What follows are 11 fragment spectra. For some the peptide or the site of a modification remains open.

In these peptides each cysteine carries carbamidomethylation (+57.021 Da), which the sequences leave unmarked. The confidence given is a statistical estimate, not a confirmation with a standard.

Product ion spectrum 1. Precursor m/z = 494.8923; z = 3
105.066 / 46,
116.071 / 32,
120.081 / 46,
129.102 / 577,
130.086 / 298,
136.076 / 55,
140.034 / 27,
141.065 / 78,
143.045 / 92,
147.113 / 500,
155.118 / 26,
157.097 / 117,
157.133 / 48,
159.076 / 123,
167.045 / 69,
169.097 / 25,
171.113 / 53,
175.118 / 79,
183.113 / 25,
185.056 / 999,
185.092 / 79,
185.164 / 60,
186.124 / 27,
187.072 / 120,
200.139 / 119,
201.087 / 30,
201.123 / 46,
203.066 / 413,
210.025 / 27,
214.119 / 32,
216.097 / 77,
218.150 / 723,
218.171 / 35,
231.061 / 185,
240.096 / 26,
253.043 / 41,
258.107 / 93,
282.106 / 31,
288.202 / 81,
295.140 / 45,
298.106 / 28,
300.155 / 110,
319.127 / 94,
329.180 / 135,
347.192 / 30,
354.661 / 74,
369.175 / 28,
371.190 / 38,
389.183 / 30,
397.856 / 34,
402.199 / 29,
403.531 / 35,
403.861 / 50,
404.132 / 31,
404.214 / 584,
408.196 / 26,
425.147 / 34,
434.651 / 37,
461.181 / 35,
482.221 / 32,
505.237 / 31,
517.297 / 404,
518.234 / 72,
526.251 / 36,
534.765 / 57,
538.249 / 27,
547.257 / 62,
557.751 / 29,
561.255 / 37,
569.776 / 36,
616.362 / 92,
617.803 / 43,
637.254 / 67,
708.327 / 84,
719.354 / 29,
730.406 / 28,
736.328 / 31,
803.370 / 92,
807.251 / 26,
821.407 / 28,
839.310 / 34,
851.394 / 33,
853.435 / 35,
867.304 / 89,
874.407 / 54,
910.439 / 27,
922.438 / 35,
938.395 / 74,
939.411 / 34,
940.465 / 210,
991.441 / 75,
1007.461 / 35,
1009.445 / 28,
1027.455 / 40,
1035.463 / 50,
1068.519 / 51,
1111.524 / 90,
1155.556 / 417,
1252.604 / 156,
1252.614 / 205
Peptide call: none found
Observed mass: 1481.655 Da

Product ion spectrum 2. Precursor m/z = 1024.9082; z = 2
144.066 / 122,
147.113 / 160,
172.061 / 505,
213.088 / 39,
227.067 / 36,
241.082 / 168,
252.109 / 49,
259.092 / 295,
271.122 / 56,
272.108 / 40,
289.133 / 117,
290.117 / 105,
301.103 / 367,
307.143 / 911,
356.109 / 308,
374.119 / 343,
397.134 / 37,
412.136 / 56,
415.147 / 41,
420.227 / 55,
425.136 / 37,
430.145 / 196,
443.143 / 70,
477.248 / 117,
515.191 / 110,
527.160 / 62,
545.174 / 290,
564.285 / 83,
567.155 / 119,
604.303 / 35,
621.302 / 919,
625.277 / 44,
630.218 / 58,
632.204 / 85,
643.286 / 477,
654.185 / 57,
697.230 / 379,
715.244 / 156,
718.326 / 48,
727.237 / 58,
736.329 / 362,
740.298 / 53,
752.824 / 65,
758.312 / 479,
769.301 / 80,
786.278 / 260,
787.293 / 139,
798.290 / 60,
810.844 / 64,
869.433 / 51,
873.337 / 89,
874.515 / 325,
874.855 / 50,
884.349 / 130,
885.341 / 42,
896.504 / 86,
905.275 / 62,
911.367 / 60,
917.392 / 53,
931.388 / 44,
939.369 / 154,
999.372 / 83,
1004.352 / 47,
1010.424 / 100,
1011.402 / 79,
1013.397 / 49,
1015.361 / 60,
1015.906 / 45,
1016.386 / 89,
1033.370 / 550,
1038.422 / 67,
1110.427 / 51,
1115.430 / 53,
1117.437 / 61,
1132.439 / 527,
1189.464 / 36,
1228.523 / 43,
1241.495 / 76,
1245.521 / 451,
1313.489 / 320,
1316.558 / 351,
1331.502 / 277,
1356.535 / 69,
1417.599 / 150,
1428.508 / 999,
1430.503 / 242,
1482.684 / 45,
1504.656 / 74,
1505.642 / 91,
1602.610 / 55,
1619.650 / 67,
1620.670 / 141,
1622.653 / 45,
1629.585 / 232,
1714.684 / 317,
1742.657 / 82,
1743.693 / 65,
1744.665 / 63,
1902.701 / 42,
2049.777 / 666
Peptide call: not identified
Observed mass: 2047.802 Da

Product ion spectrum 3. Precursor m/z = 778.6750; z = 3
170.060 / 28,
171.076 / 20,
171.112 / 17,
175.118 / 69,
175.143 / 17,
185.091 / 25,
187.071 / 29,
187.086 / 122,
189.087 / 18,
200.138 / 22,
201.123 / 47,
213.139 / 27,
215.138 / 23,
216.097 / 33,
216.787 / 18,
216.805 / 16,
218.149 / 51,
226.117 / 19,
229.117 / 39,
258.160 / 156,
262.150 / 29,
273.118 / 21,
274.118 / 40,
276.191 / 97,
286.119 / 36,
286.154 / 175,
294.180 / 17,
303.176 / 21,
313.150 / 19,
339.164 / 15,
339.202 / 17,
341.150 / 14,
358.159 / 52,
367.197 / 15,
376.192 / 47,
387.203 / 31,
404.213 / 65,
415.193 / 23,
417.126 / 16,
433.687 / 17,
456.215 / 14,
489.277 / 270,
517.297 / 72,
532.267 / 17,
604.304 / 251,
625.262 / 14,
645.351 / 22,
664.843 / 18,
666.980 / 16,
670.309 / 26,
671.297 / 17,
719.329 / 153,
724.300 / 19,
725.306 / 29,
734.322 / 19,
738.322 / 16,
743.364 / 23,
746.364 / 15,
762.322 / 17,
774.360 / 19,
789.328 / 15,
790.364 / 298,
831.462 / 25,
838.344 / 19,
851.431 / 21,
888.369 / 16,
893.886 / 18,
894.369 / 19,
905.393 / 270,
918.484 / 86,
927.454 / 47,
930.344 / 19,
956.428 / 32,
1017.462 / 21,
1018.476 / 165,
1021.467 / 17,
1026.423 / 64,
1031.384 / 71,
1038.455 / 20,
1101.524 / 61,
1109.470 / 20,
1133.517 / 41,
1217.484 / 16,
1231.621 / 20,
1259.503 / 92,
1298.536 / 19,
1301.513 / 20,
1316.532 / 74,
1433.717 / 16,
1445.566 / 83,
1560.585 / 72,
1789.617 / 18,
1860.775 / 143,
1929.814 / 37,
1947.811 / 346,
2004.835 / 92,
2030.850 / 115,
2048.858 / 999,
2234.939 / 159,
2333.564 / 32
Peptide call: VWTSGQVEEYDLDADDINSR with a sodium ion in place of a proton (+21.982 Da); the site is not settled
Assignment confidence: fairly confident, 90%
Other candidates: -
Source protein: Aquaporin-1 (Aqp1, P29975) | Observed mass: 2333.003 Da
Fragment annotation: 175.118 is y_1 | 262.150 is y_2 | 376.192 is y_3 | 489.277 is y_4 | 604.304 is y_5 | 719.329 is y_6 | 790.364 is y_7 | 905.393 is y_8 | 1018.476 is y_9 | 724.300 is y_12++ | 1860.775 is y_16 | 1947.811 is y_17 | 2048.858 is y_18 | 2234.939 is y_19 | 286.154 is b_2 | 387.203 is b_3 | 1038.455 is b_9 | 1316.532 is b_11 | 888.369 is y_8-NH3 | 1929.814 is y_17-H2O | 2030.850 is y_18-H2O | 1298.536 is b_11-H2O | 258.160 is a_2 | 171.076 is int. TS-H2O | 187.071 is int. DA | 189.087 is int. TS | 201.123 is int. VE-CO | 229.117 is int. VE | 273.118 is int. SGQ | 417.126 is int. DADD

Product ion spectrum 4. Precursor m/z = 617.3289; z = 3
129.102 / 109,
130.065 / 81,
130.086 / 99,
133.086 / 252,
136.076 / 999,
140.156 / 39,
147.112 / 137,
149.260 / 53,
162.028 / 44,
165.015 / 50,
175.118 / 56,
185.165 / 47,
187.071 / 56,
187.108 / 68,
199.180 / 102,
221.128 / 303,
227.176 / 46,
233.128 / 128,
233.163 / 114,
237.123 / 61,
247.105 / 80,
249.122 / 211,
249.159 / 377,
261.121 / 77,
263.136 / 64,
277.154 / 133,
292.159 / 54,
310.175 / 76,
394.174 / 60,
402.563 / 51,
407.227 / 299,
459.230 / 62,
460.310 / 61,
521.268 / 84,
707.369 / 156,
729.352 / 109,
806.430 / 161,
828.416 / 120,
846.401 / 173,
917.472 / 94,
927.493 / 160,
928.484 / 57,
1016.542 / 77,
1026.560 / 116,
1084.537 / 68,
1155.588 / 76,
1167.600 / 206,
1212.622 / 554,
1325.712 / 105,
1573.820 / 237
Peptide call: IYTFIGEVVVSVNPYK and a sodium ion in place of a proton (+21.982 Da), position not fixed by the fragments
Assignment confidence: fairly confident, 90%
Other candidates: -
Source protein: Unconventional myosin-Id (Myo1d, Q63357) | Observed mass: 1848.965 Da
Fragment annotation: 147.112 is y_1 | 310.175 is y_2 | 407.227 is y_3 | 521.268 is y_4 | 707.369 is y_6 | 806.430 is y_7 | 1155.588 is y_10 | 1212.622 is y_11 | 1325.712 is y_12 | 1573.820 is y_14 | 277.154 is b_2 | 846.401 is b_7 | 129.102 is y_1-H2O | 130.086 is y_1-NH3 | 249.159 is a_2 | 187.108 is int. VS | 221.128 is int. TF-CO | 233.128 is int. PY-CO | 249.122 is int. TF | 261.121 is int. PY | 136.076 is imm Y

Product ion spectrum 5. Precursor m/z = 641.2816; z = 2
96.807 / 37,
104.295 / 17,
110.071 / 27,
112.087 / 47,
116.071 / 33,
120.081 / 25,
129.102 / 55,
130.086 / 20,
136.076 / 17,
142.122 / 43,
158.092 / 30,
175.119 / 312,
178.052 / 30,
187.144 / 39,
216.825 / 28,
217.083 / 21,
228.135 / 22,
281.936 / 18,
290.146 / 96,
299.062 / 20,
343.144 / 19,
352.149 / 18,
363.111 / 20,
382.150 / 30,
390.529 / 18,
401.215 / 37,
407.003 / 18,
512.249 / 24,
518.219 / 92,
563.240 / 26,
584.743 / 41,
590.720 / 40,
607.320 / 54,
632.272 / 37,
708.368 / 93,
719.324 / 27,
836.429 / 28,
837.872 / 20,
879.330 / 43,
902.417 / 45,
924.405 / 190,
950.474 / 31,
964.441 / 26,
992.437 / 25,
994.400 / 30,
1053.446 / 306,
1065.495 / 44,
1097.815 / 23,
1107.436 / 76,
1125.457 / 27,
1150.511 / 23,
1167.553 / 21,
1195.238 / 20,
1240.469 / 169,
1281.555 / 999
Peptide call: IDEPLEGSEDR + a sodium ion in place of a proton (+21.982 Da) (site open)
Assignment confidence: fairly confident, 90%
Other candidates: -
Source protein: Heterogeneous nuclear ribonucleoprotein K (Hnrnpk, P61980) | Observed mass: 1280.549 Da
Fragment annotation: 175.119 is y_1 | 290.146 is y_2 | 563.240 is y_5 | 924.405 is y_8 | 1053.446 is y_9 | 584.743 is y_10++ | 719.324 is b_6 | 1107.436 is b_10 | 158.092 is y_1-NH3 | 518.219 is y_9-H2O++ | 632.272 is p-H2O++ | 1281.555 is p | 112.087 is imm R-NH3

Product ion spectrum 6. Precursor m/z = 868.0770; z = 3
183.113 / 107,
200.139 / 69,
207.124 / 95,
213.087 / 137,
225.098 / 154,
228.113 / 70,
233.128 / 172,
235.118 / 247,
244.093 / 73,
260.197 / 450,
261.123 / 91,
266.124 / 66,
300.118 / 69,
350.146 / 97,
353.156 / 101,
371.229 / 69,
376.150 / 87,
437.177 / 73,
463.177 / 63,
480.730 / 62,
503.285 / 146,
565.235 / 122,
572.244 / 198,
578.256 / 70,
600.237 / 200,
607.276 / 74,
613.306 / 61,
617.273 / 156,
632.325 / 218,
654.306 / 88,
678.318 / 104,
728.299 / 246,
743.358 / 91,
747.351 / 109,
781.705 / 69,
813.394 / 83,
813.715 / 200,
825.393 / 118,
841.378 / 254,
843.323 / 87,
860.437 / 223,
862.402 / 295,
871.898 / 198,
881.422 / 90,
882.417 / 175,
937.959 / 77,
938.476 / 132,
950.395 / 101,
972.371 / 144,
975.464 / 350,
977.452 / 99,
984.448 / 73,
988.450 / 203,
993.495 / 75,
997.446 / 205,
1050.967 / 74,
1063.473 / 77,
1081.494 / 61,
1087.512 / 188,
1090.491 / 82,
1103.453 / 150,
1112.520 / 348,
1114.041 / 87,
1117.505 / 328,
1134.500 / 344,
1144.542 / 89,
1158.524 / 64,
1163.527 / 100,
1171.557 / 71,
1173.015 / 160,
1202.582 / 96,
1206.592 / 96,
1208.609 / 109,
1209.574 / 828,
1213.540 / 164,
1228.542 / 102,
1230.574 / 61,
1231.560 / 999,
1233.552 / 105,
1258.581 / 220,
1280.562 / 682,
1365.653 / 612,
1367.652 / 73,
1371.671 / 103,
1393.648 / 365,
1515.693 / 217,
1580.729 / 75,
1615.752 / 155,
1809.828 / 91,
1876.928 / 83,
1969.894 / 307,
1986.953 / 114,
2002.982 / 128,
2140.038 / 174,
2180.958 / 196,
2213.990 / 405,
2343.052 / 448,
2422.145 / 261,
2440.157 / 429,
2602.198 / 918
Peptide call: YPDSHQLFVGNLPHDIDENELK with a sodium ion in place of a proton (+21.982 Da) (unlocalised)
Assignment confidence: fairly confident, 90%
Other candidates: -
Source protein: G3BP stress granule assembly factor 2 (G3bp2, A0ABK0L449) | Observed mass: 2601.209 Da
Fragment annotation: 260.197 is y_2 | 503.285 is y_4 | 632.325 is y_5 | 747.351 is y_6 | 860.437 is y_7 | 997.446 is y_8 | 1134.500 is y_9 | 1231.560 is y_10 | 1515.693 is y_13 | 881.422 is y_15++ | 937.959 is y_16++ | 2002.982 is y_17 | 2140.038 is y_18 | 1114.041 is y_19++ | 1171.557 is y_20++ | 261.123 is b_2 | 376.150 is b_3 | 463.177 is b_4 | 600.237 is b_5 | 728.299 is b_6 | 841.378 is b_7 | 988.450 is b_8 | 1087.512 is b_9 | 1144.542 is b_10 | 1258.581 is b_11 | 1371.671 is b_12 | 871.898 is b_15++ | 2213.990 is b_19 | 2343.052 is b_20 | 1228.542 is b_21++ | 371.229 is y_3-H2O | 1213.540 is y_10-H2O | 607.276 is y_10-H2O++ | 993.495 is y_17-NH3++ | 2422.145 is y_21-NH3 | 977.452 is b_17-NH3++ | 233.128 is a_2 | 572.244 is a_5 | 862.402 is p-NH3+++ | 207.124 is int. PH-CO | 213.087 is int. PD | 225.098 is int. SH | 235.118 is int. PH | 244.093 is int. EN | 266.124 is int. HQ | 300.118 is int. PDS | 353.156 is int. SHQ | 437.177 is int. PDSH | 565.235 is int. PDSHQ | 678.318 is int. PDSHQL

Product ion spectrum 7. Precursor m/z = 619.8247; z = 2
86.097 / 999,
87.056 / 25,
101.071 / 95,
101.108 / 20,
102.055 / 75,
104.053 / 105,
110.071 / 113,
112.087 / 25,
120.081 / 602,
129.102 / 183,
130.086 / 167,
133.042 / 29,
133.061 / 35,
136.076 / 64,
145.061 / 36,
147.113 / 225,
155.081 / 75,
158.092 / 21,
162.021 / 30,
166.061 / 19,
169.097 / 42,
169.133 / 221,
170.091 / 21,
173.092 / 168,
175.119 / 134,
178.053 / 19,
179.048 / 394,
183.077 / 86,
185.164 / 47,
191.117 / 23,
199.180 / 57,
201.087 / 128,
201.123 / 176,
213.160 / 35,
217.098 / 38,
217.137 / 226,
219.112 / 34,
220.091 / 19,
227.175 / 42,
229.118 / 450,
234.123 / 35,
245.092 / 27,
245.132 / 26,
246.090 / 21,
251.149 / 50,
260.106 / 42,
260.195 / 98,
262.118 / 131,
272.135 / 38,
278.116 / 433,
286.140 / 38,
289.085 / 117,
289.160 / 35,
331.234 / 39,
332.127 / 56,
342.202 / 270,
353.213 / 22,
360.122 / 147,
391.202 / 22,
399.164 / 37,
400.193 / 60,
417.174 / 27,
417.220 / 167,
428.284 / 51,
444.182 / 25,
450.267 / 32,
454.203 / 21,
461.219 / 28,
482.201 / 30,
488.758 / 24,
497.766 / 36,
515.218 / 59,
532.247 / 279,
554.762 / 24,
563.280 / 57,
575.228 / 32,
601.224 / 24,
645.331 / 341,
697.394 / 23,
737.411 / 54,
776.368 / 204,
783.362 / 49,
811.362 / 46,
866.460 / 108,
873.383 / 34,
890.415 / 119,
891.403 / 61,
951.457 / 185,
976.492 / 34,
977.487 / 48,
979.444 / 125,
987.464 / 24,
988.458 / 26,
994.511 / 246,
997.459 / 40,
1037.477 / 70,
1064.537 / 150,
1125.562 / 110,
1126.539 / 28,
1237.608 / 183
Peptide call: IMQETSVPALK, carrying a sodium ion in place of a proton (+21.982 Da) at an undetermined site
Assignment confidence: fairly confident, 90%
Other candidates: -
Source protein: Nuclear FMR1 interacting protein 2 (Nufip2, D3ZC82) | Observed mass: 1237.635 Da
Fragment annotation: 147.113 is y_1 | 260.195 is y_2 | 331.234 is y_3 | 428.284 is y_4 | 866.460 is y_8 | 994.511 is y_9 | 497.766 is y_9++ | 1125.562 is y_10 | 563.280 is y_10++ | 245.132 is b_2 | 811.362 is b_7 | 979.444 is b_9 | 129.102 is y_1-H2O | 130.086 is y_1-NH3 | 976.492 is y_9-H2O | 977.487 is y_9-NH3 | 488.758 is y_9-H2O++ | 554.762 is y_10-NH3++ | 890.415 is b_8-H2O | 891.403 is b_8-NH3 | 217.137 is a_2 | 783.362 is a_7 | 951.457 is a_9 | 86.097 is imm L/I | 101.071 is imm Q | 101.108 is imm K | 104.053 is imm M

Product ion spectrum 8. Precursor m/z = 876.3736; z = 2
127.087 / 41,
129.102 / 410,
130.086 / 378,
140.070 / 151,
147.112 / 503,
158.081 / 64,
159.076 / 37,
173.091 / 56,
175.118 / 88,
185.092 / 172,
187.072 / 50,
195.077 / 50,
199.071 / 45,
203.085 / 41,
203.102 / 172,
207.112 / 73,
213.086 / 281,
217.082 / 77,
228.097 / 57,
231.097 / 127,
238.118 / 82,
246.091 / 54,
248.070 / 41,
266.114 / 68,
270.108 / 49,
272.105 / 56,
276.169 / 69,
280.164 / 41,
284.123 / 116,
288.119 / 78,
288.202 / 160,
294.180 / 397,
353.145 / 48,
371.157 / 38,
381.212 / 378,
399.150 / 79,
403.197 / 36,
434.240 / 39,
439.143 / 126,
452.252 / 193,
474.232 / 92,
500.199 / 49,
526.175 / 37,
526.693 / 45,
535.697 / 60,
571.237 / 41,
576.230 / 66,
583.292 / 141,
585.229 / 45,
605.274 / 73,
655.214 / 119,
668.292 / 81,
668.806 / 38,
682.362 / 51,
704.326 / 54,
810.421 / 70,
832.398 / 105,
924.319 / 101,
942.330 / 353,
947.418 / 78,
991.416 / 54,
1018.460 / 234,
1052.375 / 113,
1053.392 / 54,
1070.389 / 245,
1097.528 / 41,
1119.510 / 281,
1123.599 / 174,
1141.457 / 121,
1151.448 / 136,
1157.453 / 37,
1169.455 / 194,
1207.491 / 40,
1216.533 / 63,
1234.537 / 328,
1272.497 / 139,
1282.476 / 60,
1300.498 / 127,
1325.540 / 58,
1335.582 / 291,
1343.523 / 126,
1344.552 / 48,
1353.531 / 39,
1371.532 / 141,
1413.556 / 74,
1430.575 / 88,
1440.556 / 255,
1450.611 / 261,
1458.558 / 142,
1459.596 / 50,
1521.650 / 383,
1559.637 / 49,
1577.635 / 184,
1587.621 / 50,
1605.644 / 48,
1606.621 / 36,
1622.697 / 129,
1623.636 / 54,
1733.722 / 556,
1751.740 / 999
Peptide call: ETADTDTADQVMASFK, carrying a sodium ion in place of a proton (+21.982 Da) at an undetermined site
Assignment confidence: fairly confident, 90%
Other candidates: -
Source protein: Alpha-actinin-1 (Actn1, Q9Z1P2) | Observed mass: 1750.733 Da
Fragment annotation: 147.112 is y_1 | 294.180 is y_2 | 381.212 is y_3 | 452.252 is y_4 | 583.292 is y_5 | 682.362 is y_6 | 810.421 is y_7 | 947.418 is y_8 | 1018.460 is y_9 | 1119.510 is y_10 | 1234.537 is y_11 | 1335.582 is y_12 | 668.292 is y_12++ | 1450.611 is y_13 | 1521.650 is y_14 | 1622.697 is y_15 | 231.097 is b_2 | 942.330 is b_9 | 1070.389 is b_10 | 1169.455 is b_11 | 1300.498 is b_12 | 1371.532 is b_13 | 1458.558 is b_14 | 1605.644 is b_15 | 129.102 is y_1-H2O | 130.086 is y_1-NH3 | 276.169 is y_2-H2O | 434.240 is y_4-H2O | 1216.533 is y_11-H2O | 213.086 is b_2-H2O | 284.123 is b_3-H2O | 399.150 is b_4-H2O | 500.199 is b_5-H2O | 924.319 is b_9-H2O | 1052.375 is b_10-H2O | 1151.448 is b_11-H2O | 1282.476 is b_12-H2O | 1353.531 is b_13-H2O | 1440.556 is b_14-H2O | 1587.621 is b_15-H2O | 203.102 is a_2 | 1141.457 is a_11 | 1272.497 is a_12 | 1430.575 is a_14 | 1577.635 is a_15 | 1751.740 is p | 159.076 is int. AS | 173.091 is int. TA | 187.072 is int. AD | 199.071 is int. DT-H2O | 203.085 is int. MA | 217.082 is int. DT | 270.108 is int. TAD-H2O | 288.119 is int. TAD

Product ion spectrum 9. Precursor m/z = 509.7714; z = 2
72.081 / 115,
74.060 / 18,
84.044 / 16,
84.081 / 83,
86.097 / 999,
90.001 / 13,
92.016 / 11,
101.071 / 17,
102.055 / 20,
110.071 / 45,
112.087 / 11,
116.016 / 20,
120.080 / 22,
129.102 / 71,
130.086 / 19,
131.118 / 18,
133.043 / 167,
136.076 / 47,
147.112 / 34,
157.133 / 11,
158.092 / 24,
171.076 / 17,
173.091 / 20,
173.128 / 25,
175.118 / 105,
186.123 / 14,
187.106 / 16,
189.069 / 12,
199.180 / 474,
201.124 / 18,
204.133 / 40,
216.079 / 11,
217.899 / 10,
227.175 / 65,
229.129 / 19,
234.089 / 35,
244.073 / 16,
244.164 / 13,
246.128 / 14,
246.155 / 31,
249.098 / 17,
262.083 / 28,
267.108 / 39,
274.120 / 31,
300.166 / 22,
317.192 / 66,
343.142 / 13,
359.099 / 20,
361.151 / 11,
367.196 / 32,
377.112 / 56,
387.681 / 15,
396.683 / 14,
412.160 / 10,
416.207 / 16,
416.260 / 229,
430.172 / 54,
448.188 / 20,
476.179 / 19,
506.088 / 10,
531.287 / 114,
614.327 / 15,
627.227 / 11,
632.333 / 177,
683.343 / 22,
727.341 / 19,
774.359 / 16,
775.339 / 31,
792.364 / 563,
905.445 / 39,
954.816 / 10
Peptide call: LICTDVAAR
Assignment confidence: confident, 99%
Other candidates: -
Error: +0.5 ppm | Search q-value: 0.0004 | Observed mass: 1017.528 Da | Order not fixed by the main ion series: none
Fragment annotation: 175.118 is y_1 | 246.155 is y_2 | 317.192 is y_3 | 416.260 is y_4 | 531.287 is y_5 | 632.333 is y_6 | 792.364 is y_7 | 396.683 is y_7++ | 905.445 is y_8 | 227.175 is b_2 | 158.092 is y_1-NH3 | 229.129 is y_2-NH3 | 300.166 is y_3-NH3 | 614.327 is y_6-H2O | 774.359 is y_7-H2O | 775.339 is y_7-NH3 | 387.681 is y_7-H2O++ | 199.180 is a_2 | 234.089 is int. CT-CO | 244.073 is int. CT-H2O | 246.128 is int. IC-CO | 262.083 is int. CT | 274.120 is int. IC | 359.099 is int. CTD-H2O | 377.112 is int. CTD | 476.179 is int. CTDV | 72.081 is imm V | 74.060 is imm T | 86.097 is imm L/I | 112.087 is imm R-NH3 | 133.043 is imm C(cam)

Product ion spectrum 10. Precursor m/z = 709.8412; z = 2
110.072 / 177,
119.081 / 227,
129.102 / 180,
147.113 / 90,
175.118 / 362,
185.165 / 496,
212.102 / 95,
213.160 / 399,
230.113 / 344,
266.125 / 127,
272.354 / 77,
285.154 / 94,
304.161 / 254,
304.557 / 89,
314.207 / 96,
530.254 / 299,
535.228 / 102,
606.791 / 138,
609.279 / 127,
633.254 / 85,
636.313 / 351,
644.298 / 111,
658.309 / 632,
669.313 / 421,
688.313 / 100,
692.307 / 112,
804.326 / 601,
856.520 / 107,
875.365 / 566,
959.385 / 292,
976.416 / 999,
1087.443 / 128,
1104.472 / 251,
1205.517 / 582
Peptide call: VLTQTACNPEER via the M+1 peak
Assignment confidence: confident, 99%
Other candidates: -
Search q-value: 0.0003 | Source protein: Dystonin (Dst, A0A8I5ZQD4) | Observed mass: 1417.668 Da (M+1 peak) | Order not fixed by the main ion series: V1-L2, P9-E10
Fragment annotation: 175.118 is y_1 | 304.161 is y_2 | 530.254 is y_4 | 644.298 is y_5 | 804.326 is y_6 | 875.365 is y_7 | 976.416 is y_8 | 1104.472 is y_9 | 1205.517 is y_10 | 213.160 is b_2 | 314.207 is b_3 | 959.385 is y_8-NH3 | 1087.443 is y_9-NH3 | 185.165 is a_2 | 212.102 is int. NP | 230.113 is int. TQ

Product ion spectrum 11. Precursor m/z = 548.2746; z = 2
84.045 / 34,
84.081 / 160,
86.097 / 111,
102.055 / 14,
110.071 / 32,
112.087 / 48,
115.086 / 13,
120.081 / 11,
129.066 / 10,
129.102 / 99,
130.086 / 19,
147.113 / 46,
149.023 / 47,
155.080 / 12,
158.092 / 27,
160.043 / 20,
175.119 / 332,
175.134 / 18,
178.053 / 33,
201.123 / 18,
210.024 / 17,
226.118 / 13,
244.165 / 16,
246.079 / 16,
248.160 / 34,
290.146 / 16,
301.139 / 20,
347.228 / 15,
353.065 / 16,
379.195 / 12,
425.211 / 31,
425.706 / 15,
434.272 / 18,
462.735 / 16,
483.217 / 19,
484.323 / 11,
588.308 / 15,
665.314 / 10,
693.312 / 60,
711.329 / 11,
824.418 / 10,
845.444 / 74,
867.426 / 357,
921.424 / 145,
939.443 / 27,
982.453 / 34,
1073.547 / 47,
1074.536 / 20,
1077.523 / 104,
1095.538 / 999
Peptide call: LDKENAIDR with a sodium ion in place of a proton (+21.982 Da); the site is not settled
Assignment confidence: tentative, 45%
Other candidates: LDKENALDR + a sodium ion in place of a proton (+21.982 Da) (site open) (tentative, 45%)
Mass alone cannot separate the I and L versions.
Observed mass: 1094.535 Da
Fragment annotation under the best match: 175.119 is y_1 | 290.146 is y_2 | 588.308 is y_5 | 845.444 is y_7 | 982.453 is y_8 | 379.195 is b_3 | 693.312 is b_6 | 921.424 is b_8 | 158.092 is y_1-NH3 | 483.217 is y_8-NH3++ | 1095.538 is p | 84.045 is imm E-H2O | 84.081 is imm K-NH3 | 86.097 is imm L/I | 102.055 is imm E | 112.087 is imm R-NH3

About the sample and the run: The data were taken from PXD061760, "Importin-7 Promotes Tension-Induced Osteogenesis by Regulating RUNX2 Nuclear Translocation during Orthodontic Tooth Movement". The biological material was derived from Rattus norvegicus. Enzyme: trypsin. Data were collected on Q Exactive. The software merged each recognised isotope cluster into one peak at charge 1.